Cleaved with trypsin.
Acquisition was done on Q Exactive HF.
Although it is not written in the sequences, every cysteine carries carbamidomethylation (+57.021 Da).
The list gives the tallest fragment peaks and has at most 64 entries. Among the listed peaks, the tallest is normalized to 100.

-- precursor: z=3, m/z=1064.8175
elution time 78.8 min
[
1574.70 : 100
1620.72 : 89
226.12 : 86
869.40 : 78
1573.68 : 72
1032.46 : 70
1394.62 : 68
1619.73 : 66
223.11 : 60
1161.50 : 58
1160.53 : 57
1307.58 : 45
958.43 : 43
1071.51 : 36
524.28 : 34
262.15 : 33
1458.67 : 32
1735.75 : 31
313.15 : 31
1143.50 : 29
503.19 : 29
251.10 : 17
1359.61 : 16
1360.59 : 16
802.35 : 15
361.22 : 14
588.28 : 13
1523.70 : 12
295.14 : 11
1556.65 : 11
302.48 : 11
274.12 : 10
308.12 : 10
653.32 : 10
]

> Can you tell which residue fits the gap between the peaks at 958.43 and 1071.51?
A gap of 113.08 fits leucine or isoleucine (L/I), residue mass 113.08.

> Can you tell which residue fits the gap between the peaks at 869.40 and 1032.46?
That is a gap of 163.06, so it matches tyrosine (Y) (residue mass 163.06).

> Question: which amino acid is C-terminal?
Arginine, symbol R.

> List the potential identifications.
SYGIDEHGVLCQVDPQSFQYSEEYVSR (99%)

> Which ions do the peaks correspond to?
- a_2, 223.11
- int(PQ), 226.12
- b_2, 251.10
- y_2, 262.15
- int(LC), 274.12
- int(PQS-H2O), 295.14
- b_3, 308.12
- int(PQS), 313.15
- y_3, 361.22
- int(CQVD), 503.19
- y_4, 524.28
- y_5, 653.32
- y_7, 869.40
- b_9, 958.43
- y_8, 1032.46
- b_10, 1071.51
- y_9-NH3, 1143.50
- y_9, 1160.53
- y_10, 1307.58
- b_12, 1359.61
- y_11, 1394.62
- b_13, 1458.67
- b_14-NH3, 1556.65
- b_14, 1573.68
- b_14 M+1, 1574.70
- y_13, 1619.73
- y_13 M+1, 1620.72

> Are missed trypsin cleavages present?
It has none.

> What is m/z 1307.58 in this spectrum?
m/z 1307.58: y_10, the last 10 residues (FQYSEEYVSR), charge 1+.

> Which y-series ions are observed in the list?
y2, y3, y4, y5, y7, y8, y9, y10, y11 and y13.

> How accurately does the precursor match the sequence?
A theoretical m/z of 1064.8120 puts the error at +5.2 ppm.